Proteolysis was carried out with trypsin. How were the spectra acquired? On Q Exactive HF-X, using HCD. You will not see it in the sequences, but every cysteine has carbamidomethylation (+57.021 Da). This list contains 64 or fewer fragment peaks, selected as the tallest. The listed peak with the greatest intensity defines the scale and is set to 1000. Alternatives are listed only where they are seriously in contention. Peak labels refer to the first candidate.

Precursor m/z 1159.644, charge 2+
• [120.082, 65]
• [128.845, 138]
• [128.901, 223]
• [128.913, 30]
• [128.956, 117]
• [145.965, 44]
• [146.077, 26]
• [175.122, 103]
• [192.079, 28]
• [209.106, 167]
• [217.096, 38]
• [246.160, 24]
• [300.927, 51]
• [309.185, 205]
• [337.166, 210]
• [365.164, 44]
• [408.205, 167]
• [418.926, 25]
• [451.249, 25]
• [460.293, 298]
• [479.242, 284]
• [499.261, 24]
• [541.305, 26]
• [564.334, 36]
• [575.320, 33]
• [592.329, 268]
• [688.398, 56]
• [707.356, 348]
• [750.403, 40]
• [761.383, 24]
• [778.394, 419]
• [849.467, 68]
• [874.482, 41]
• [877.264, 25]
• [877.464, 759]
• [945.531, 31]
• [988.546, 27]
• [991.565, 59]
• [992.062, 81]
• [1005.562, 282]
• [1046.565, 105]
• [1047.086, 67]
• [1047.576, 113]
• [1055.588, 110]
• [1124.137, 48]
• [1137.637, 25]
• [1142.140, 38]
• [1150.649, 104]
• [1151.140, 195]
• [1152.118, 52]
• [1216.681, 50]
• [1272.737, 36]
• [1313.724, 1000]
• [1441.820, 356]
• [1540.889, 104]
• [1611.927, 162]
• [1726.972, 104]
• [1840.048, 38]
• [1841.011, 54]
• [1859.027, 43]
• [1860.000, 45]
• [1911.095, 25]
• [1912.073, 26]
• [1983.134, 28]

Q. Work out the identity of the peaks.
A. {"y_1": 175.122, "b_2": 209.106, "y_2": 246.160, "b_3": 337.166, "b_4": 408.205, "a_5": 451.249, "y_4": 460.293, "b_5": 479.242, "a_6": 564.334, "y_5": 575.320, "b_6": 592.329, "b_7": 707.356, "a_8": 750.403, "b_8": 778.394, "a_9": 849.467, "y_8": 874.482, "b_9": 877.464, "y_20++": 991.565, "y_20++ isotope": 992.062, "b_10": 1005.562, "y_10": 1046.565, "y_21-NH3++": 1047.086, "y_10 isotope": 1047.576, "y_21++": 1055.588, "p-NH3++": 1151.140, "y_12": 1216.681, "y_13": 1313.724, "y_14": 1441.820, "y_15": 1540.889, "y_16": 1611.927, "y_17": 1726.972, "y_18": 1840.048, "y_19": 1911.095}

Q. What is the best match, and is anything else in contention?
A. AHQAALDAVKPGITAGELDTIAR
Confidence: 99%